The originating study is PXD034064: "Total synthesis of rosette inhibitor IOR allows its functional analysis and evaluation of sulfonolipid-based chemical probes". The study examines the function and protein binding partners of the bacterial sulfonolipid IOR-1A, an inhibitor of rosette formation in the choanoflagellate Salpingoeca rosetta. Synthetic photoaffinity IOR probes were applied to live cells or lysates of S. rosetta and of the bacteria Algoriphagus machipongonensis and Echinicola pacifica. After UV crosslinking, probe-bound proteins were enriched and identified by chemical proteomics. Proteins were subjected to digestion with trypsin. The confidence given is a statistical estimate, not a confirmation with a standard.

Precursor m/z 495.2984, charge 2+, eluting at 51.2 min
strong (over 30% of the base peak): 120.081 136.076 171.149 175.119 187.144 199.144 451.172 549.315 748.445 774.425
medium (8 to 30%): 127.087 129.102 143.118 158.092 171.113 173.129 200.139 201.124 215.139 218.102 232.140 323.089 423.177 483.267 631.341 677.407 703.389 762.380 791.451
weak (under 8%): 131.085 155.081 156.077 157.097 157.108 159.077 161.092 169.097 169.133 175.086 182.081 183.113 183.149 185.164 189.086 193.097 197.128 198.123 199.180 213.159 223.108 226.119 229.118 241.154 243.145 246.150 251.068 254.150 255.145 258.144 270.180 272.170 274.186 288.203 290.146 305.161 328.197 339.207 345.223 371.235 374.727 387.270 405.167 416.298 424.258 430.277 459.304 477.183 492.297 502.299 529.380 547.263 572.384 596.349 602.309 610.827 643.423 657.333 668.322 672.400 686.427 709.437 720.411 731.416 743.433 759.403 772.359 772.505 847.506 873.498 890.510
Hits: {"VVAK[Carbamyl]GFLGR": "probable, 85%"}
Elemental formula: C45H76N14O11; Calculated mass: 988.5818 Da; Precursor error: +0.5 ppm; Bond coverage: 8 of 8; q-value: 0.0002; From protein: enoyl-CoA hydratase (PTSG_07214, F2UEE1); Protein positions: 607-615; Taxon: Salpingoeca rosetta; Precursor neutral mass: 988.582 Da
Assignments: a2 (171.149), y5 (549.315), y1 (175.119), y7-17 (774.425), b2 (199.144), imm. F (120.081), y7 (791.451), y6-17 (703.389), y2 (232.140), y1-17 (158.092), y3 (345.223), y4 (492.297), y8-17 (873.498), b3 (270.180), y6 (720.411), b4-17 (424.258), y3-17 (328.197), y8 (890.510), y1-18 (157.108)